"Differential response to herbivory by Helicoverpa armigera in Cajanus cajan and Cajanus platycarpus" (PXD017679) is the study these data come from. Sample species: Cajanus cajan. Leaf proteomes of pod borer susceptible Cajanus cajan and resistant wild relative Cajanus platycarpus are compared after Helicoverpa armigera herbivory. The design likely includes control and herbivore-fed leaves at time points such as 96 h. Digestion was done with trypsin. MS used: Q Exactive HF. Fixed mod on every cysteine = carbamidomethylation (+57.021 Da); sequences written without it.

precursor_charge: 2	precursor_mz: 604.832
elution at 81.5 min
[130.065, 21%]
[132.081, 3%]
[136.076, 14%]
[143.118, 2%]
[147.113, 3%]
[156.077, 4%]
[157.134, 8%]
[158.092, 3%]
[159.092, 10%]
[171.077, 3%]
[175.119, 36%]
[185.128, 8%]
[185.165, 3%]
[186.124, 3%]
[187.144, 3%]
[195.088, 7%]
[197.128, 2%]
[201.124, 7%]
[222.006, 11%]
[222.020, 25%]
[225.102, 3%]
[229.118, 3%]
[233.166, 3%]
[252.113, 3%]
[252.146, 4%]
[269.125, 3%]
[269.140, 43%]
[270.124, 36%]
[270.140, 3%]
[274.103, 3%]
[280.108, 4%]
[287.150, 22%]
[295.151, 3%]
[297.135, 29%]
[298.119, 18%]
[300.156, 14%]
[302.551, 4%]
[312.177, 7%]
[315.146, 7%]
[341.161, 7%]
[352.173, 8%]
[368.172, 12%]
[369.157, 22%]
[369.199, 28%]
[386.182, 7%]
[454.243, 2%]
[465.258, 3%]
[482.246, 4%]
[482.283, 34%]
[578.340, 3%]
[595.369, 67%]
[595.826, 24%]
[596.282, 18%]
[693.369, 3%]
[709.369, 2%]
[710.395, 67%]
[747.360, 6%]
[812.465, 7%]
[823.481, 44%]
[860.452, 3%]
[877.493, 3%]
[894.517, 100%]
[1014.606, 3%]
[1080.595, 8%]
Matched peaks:
mz,ion
175.12,y1 +R
312.18,y2 +H
369.20,y3 +G
482.28,y4 +L
595.37,y5 +I
710.40,y6 +D
823.48,y7 +L
894.52,y8 +A
1080.60,y9 +W
315.15,b2 +QW
386.18,b3 +A
158.09,y1-NH3
295.15,y2-NH3
352.17,y3-NH3
465.26,y4-NH3
578.34,y5-NH3
693.37,y6-NH3
877.49,y8-NH3
297.14,b2-H2O
298.12,b2-NH3
368.17,b3-H2O
369.16,b3-NH3
596.28,b5-H2O
709.37,b6-H2O
287.15,a2
595.83,precursor-H2O^2
157.13,internal AL-CO
185.13,internal AL
195.09,internal GH
201.12,internal LD-CO
229.12,internal LD
300.16,internal ALD
159.09,W immonium
Peptide: QWALDILGHR (prob. 99%)
Mods: none
Formula: C55H85N17O14
Calculated monoisotopic mass: 1207.6462 Da
Intensity explained: 73%
Bond coverage: 9 of 9
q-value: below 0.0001
Precursor neutral mass: 1207.649 Da
Order not fixed by the main ion series: none